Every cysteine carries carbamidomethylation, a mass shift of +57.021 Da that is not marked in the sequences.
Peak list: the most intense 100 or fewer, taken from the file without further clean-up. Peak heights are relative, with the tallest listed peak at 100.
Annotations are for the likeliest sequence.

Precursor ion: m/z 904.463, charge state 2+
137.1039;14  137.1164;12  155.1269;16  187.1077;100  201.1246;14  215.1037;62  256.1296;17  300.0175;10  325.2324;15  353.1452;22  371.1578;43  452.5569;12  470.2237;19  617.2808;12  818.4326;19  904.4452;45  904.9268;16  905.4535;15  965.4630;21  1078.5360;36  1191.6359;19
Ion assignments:
y1-H2O	137.1164
y1	155.1269
a2	187.1077
b2	215.1037
y3	325.2324
b4-H2O	371.1578
b5-H2O	470.2237
b6	617.2808
y7	818.4326
y8	965.4630
y9	1078.5360
y10	1191.6359
Peptide candidates:
* DVSSVELLM(+15.99)NNHQGIK(+8.01) [fairly confident]
PTMs: oxidation on M9 and a heavy SILAC label on K16 | Explained intensity: 69% | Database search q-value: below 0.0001 | Stretches of unproven order: D1-V2, S3-E6, N10-Q13, G14-I15

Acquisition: The digestion used trypsin. Note that the data were acquired on Q Exactive with HCD fragmentation.